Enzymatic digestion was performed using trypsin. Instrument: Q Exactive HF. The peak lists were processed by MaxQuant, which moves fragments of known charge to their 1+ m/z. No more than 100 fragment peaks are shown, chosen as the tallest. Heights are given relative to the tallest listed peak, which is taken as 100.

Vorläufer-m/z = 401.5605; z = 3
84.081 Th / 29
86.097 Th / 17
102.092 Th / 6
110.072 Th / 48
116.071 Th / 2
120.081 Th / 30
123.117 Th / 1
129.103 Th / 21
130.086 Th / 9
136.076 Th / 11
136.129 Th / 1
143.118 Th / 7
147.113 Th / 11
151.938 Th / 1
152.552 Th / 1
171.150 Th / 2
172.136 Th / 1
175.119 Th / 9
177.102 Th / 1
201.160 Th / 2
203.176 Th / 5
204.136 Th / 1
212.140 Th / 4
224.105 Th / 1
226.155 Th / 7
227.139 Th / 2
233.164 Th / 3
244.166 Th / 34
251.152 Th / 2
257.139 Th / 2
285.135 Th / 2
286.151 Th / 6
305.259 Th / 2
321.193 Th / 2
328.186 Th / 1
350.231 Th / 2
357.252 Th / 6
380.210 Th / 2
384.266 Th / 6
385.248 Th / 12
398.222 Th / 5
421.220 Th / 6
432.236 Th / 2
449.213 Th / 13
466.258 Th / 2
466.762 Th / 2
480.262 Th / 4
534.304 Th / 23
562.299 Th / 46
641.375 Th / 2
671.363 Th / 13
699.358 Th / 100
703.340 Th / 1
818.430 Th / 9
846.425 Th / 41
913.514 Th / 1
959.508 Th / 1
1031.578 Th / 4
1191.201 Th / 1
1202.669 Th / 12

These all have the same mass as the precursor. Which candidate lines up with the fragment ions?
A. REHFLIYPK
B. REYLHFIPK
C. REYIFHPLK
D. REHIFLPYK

The answer is REYLHFIPK, option B. In terms of matched b and y ions, the counts are 5 for A, 12 for B, 8 for C and 2 for D.

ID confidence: confident
Peak annotations: 147.113 (y1), 244.166 (y2), 357.252 (y3), 641.375 (y5), 321.193 (y5^2), 286.151 (b2), 449.213 (b3), 562.299 (b4), 699.358 (b5), 846.425 (b6), 959.508 (b7), 480.262 (b7^2), 129.103 (y1-H2O), 130.086 (y1-NH3), 226.155 (y2-H2O), 227.139 (y2-NH3), 421.220 (a3), 534.304 (a4), 671.363 (a5), 818.430 (a6), 1202.669 (prec), 251.152 (int(LH)), 257.139 (int(HF-CO)), 285.135 (int(HF)), 398.222 (int(LHF)), 84.081 (immonium K-NH3), 86.097 (immonium L/I), 110.072 (immonium H), 120.081 (immonium F), 136.076 (immonium Y)